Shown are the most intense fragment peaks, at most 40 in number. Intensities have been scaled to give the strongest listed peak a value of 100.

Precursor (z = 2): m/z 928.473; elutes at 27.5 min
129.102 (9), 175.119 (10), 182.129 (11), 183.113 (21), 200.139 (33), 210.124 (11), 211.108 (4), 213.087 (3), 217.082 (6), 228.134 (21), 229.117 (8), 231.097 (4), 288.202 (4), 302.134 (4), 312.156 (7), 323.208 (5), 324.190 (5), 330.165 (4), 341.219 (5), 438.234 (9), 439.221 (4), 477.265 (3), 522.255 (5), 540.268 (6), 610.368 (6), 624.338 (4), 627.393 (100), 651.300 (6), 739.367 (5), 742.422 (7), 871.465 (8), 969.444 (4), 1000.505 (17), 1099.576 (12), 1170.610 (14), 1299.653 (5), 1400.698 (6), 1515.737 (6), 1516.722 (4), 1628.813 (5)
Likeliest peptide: QVLDTEAVEEDPNKLR - 99%
Mods: none
Cleavages seen: 12 of 15
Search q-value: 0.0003
Order not fixed by the main ion series: Q1-V2, P12-K14
Fragment assignments: {"627.39": "y5", "200.14": "a2", "228.13": "b2", "1000.51": "y8", "1170.61": "y10", "1099.58": "y9", "210.12": "b2-H2O", "175.12": "y1", "438.23": "b4-H2O", "871.47": "y7", "229.12": "LD internal", "312.16": "LDT-H2O internal", "742.42": "y6", "217.08": "DT internal", "610.37": "y5-NH3", "540.27": "b5-NH3", "1515.74": "y13", "1400.70": "y12", "739.37": "b7-H2O", "1299.65": "y11", "324.19": "b3-NH3", "323.21": "b3-H2O", "1628.81": "y14", "341.22": "b3", "288.20": "y2", "231.10": "TE internal", "302.13": "TEA internal", "439.22": "b4-NH3", "211.11": "b2-NH3", "330.17": "LDT internal", "213.09": "DP internal"}

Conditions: Experimental condition: organism: Alternaria alternata; material: resting conidia. The digest was prepared with trypsin. Tandem mass spectra were obtained on Q Exactive.